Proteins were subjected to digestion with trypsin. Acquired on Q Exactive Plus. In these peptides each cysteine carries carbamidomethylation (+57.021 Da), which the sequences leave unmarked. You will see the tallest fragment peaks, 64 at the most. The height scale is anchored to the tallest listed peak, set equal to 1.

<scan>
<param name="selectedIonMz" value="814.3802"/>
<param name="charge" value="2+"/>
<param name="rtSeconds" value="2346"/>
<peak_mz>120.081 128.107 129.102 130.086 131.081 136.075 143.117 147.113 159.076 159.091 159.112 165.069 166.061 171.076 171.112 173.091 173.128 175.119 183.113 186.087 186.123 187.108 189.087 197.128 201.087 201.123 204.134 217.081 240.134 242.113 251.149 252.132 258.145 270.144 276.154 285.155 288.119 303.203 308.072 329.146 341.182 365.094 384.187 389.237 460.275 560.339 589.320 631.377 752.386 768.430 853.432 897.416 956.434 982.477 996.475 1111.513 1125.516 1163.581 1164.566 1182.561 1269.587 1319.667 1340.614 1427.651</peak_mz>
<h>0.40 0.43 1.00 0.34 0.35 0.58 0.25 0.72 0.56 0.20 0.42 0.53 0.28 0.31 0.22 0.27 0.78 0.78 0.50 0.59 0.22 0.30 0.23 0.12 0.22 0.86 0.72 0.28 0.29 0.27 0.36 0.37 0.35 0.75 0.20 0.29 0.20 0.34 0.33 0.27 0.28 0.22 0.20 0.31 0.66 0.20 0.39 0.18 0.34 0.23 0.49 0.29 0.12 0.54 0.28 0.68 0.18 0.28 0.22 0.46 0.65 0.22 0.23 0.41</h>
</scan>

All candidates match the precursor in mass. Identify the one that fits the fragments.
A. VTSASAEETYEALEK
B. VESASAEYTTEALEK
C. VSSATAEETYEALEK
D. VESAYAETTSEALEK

Answer: A

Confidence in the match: fairly high, 90%
Peak identities: 129.102 (y1-H2O), 130.086 (y1-NH3), 131.081 (int SA-CO), 136.075 (imm Y), 147.113 (y1), 159.076 (int SA), 171.076 (int TS-H2O), 173.091 (int AE-CO), 173.128 (a2), 183.113 (b2-H2O), 189.087 (int TS), 201.087 (int AE), 201.123 (b2), 258.145 (y2-H2O), 270.144 (b3-H2O), 276.154 (y2), 288.119 (int SAE), 341.182 (b4-H2O), 389.237 (y3), 460.275 (y4), 589.320 (y5), 752.386 (y6), 853.432 (y7), 982.477 (y8), 1111.513 (y9), 1182.561 (y10), 1269.587 (y11), 1340.614 (y12), 1427.651 (y13)